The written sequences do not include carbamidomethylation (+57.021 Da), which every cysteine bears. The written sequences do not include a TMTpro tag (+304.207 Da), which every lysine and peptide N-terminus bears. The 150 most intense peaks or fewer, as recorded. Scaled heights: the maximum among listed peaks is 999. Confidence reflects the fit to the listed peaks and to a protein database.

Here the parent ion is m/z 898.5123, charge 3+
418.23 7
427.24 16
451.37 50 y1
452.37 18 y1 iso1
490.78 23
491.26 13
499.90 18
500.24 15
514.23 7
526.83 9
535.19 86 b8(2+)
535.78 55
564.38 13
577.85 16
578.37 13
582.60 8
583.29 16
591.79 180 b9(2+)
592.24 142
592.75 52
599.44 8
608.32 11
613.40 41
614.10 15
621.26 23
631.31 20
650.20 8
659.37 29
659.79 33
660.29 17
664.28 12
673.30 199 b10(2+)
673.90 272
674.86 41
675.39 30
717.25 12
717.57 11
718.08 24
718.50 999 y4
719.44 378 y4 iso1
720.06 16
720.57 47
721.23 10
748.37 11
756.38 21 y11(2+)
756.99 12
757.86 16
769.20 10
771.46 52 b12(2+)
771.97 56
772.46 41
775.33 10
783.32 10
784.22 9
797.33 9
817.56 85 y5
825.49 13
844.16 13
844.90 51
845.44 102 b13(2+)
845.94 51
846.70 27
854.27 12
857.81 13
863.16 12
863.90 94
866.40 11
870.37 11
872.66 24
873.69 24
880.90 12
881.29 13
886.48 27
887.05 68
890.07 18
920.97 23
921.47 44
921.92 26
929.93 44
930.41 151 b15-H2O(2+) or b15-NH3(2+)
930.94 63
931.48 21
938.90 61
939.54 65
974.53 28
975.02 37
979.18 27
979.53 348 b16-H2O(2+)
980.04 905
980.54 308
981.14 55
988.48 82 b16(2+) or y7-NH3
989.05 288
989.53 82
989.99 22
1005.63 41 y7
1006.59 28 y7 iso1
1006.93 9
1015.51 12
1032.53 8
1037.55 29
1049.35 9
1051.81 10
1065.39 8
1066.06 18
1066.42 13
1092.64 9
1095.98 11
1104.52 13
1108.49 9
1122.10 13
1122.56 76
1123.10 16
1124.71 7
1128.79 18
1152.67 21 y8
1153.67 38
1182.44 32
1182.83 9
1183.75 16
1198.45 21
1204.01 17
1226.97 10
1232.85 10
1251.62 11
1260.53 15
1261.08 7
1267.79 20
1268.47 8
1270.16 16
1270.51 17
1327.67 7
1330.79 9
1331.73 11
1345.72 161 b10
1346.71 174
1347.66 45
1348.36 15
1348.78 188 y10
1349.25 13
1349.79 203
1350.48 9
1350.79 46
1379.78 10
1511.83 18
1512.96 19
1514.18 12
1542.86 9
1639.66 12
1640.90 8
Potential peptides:
1) AAAQHSQALYPVFTSVPGLK (near certain)
Modifications: only the fixed ones
Formula: C112[13C]14H199N27[15N]4O33
Monoisotopic mass: 2692.5198 Da
Explained intensity: 39%
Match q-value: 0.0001
Organism: Streptomyces formicae
Neutral mass: 2692.515 Da

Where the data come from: Organism(s): Streptomyces formicae. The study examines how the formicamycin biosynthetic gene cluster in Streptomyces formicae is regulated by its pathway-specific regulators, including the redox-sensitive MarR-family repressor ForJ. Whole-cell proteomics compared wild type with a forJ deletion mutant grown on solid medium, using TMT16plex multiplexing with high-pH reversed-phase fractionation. Sample details: material: whole-cell biomass; medium: SFM agar; time: 5 days growth. Digestion protease: trypsin. The fragmentation method was CID, and the measurements were made on Orbitrap Eclipse. MS2 resolution: low (0.5 m/z tolerance).